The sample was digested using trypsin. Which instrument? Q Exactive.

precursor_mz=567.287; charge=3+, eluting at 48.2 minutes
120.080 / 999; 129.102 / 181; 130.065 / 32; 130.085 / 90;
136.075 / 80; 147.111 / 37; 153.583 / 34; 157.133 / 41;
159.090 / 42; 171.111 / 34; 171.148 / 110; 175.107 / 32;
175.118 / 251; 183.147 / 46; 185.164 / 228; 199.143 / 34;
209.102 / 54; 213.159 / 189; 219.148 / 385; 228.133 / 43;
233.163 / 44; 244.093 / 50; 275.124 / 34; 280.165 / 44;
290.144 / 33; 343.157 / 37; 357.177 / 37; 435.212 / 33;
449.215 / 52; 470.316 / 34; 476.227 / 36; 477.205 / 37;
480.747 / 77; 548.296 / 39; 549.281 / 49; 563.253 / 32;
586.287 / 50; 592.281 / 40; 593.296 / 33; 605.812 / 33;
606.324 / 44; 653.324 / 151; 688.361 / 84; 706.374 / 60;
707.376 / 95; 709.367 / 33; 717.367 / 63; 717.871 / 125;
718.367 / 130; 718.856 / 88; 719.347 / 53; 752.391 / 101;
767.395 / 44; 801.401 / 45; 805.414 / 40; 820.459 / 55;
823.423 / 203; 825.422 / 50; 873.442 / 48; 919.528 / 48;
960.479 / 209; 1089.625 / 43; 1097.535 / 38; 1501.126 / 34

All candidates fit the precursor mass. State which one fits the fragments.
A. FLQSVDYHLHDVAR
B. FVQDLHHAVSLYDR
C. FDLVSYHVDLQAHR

Answer: B
b and y ions matched in the spectrum: 1 for A, 10 for B and 1 for C.

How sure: firm, 99%
Identified fragments:
- 120.080: imm F
- 136.075: imm Y
- 171.111: AV internal
- 175.118: y1
- 209.102: HA internal
- 219.148: a2
- 228.133: VQ internal
- 244.093: QD internal
- 275.124: HH internal
- 290.144: y2
- 343.157: VQD internal
- 357.177: QDL internal
- 480.747: y8++
- 549.281: y9++
- 586.287: b5-NH3
- 605.812: y10++
- 653.324: y5
- 718.367: y12-H2O++
- 718.856: y12-NH3++
- 752.391: y6
- 805.414: y7-H2O
- 823.423: y7
- 960.479: y8
- 1097.535: y9